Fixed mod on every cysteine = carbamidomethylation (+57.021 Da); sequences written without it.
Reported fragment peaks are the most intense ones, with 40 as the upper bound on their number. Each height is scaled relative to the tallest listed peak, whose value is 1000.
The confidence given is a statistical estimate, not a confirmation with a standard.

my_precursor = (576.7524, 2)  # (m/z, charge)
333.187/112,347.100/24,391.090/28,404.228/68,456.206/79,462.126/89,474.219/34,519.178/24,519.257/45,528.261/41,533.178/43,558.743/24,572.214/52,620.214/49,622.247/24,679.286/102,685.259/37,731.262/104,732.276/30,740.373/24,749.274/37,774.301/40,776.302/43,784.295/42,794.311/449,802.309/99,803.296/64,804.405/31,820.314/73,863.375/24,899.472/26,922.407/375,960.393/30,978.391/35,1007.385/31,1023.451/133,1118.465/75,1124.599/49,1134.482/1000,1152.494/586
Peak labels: 333.187 y2+ +WK; 404.228 y3+ +A; 519.257 y4+ +D; 679.286 y5+ +C; 794.311 y6+ +D; 922.407 y7+ +K; 1023.451 y8+ +T; 474.219 b4+; 749.274 b6+ +CD; 820.314 b7+ +A; 776.302 y6-H2O+; 456.206 b4-H2O+; 731.262 b6-H2O+; 802.309 b7-H2O+; 1152.494 precursor+; 347.100 CDA internal; 391.090 DCD internal; 462.126 DCDA internal; 533.178 CDAW internal
Leading candidate: ETKDCDAWK, 99%
Modified residues: only the fixed ones; Calculated monoisotopic mass: 1151.4917 Da; Observed mass: 1151.490 Da

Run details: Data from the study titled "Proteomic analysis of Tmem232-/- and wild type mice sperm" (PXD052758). organism=Mus musculus. Sample details: material: sperm from caudal epididymis; time: 8 weeks old; multiplexed genotypes: Tmem232 knockout and wild type. Digestion protease: trypsin. Instrument used: timsTOF Pro. Fragments with a clear isotope pattern were recalculated as singly charged ions.